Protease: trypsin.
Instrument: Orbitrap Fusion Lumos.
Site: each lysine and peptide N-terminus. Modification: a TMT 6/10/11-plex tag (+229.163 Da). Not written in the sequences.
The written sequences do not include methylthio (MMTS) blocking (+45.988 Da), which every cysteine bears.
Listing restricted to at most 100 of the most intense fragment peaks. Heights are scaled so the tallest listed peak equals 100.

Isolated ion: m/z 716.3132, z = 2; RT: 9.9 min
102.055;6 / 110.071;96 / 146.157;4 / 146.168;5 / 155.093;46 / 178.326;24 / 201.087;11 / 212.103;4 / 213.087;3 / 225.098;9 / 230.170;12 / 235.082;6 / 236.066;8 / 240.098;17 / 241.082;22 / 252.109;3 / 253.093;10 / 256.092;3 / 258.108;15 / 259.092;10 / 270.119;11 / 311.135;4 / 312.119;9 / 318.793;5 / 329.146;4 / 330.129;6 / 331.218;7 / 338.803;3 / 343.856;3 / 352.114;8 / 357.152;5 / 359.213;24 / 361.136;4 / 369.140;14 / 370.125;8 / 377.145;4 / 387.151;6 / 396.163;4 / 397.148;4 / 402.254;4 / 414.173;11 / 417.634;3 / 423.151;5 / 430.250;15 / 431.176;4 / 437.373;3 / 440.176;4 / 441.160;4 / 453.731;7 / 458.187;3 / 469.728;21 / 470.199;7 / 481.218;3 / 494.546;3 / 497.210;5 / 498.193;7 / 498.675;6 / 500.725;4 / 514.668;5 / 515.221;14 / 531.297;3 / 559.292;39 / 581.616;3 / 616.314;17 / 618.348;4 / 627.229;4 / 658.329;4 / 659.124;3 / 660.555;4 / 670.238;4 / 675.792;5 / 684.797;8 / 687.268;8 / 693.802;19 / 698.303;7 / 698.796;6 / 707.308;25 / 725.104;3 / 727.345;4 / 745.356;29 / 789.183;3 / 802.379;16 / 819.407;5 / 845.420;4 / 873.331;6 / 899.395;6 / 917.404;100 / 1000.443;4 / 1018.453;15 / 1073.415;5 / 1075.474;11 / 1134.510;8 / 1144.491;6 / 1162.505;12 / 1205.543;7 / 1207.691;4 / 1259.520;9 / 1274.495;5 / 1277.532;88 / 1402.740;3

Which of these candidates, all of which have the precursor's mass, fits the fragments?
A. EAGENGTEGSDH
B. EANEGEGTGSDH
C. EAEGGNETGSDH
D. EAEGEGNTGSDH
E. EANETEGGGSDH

Answer: D

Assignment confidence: confident
Explained peaks:
immonium E 102.055
immonium H 110.071
intact tag 230.170
internal AEG-H2O 240.098
y2-H2O 253.093
internal AEG 258.108
a1 331.218
b1 359.213
internal TGSD 361.136
internal AEGE 387.151
y4-H2O 397.148
a2 402.254
b2 430.250
y5-H2O 498.193
a3 531.297
b3 559.292
b4 616.314
y7-NH3 670.238
y7 687.268
precursor-H2O++ 707.308
b5-H2O 727.345
b5 745.356
b6 802.379
y9 873.331
b7-NH3 899.395
b8-NH3 1000.443
y11 1073.415
b10-NH3 1144.491
b11-NH3 1259.520